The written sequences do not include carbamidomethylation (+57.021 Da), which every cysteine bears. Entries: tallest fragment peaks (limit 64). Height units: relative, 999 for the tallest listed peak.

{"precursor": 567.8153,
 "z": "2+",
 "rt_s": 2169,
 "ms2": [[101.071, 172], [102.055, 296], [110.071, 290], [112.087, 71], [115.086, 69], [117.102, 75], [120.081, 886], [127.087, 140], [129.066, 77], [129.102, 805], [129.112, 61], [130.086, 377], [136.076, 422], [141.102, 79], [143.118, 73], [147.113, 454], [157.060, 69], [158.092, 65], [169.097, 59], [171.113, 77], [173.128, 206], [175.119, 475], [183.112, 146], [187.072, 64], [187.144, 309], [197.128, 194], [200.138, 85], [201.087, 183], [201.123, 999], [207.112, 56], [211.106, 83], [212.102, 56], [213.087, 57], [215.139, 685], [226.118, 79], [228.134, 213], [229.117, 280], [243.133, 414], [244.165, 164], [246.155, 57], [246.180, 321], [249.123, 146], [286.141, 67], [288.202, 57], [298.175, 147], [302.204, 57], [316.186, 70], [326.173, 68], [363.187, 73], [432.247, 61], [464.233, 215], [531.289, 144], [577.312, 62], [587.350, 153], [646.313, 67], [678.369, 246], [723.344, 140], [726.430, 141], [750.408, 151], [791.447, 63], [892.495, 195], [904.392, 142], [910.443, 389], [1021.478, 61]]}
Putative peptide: LETLTITSEK
Assignment confidence: high
Modified residues: none
Calculated monoisotopic mass: 1133.6180 Da
Protein: Heat shock protein 70 (PTTT1_LOCUS41370, A0A8J9TUV8)
Position in protein: 129-138
Taxon: Phaeodactylum tricornutum
Residues the ladder does not order: L1-E2, S8-E9
Annotated peaks:
147.11: y1
363.19: y3
464.23: y4
577.31: y5
678.37: y6
791.45: y7
892.50: y8
243.13: b2
129.10: y1-H2O
130.09: y1-NH3
326.17: b3-H2O
215.14: a2
316.19: a3
102.06: immonium E

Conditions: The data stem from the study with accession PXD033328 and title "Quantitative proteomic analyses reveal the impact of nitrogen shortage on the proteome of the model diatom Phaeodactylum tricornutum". The sample was sourced from Phaeodactylum tricornutum. Conditions of this sample: strain: Pt1 CCMP2561; material: cells; time: 7 days. The protease here was trypsin. Instrument: Q Exactive HF; fragmentation: HCD.